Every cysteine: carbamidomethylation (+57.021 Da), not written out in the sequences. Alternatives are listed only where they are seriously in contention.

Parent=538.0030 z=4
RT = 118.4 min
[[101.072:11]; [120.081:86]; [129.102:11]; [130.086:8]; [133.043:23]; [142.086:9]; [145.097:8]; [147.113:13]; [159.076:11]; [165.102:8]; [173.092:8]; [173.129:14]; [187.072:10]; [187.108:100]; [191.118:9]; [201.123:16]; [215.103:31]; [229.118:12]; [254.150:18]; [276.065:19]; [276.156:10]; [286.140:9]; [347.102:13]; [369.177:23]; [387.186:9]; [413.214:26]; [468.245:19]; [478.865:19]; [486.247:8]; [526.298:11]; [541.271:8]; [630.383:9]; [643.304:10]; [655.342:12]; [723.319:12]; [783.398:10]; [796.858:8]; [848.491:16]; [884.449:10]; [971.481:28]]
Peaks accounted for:
187.11 a2
120.08 Imm-F
215.10 b2
971.48 y8
413.21 y3
369.18 b4-H2O
133.04 Imm-C(cam)
276.07 internal-CD
468.25 b5-H2O
201.12 internal-TV
173.13 internal-TV-CO
347.10 internal-CDA
147.11 y1
723.32 y12++
655.34 y5
129.10 y1-H2O
101.07 Imm-Q
159.08 internal-DA-CO
526.30 y4
884.45 y7
187.07 internal-DA
643.30 y11++
783.40 y6
276.16 y2
286.14 b3
387.19 b4
796.86 y13++
173.09 internal-AT
130.09 y1-NH3
145.10 internal-AT-CO
541.27 y9-H2O++
Plausible peptides:
1) DVATVAFCDAQSTQEIHEK (0.99)
Modified residues: only the fixed ones | Chemical formula: C90H141N25O34S | Theoretical neutral mass: 2147.9793 Da | Error: +1.6 ppm | Protein match: C-terminal-binding protein 1 (CTBP1, Q13363) | Observed mass: 2147.983 Da | Order taken from the database: D1-V2, V5-A6, D9-Q11

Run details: Species sampled: Homo sapiens. The sample: material: colorectal tissue, microdissected cells (FFPE); clinical group: adenoma. Protease for the digest: trypsin. The spectra were recorded with HCD fragmentation.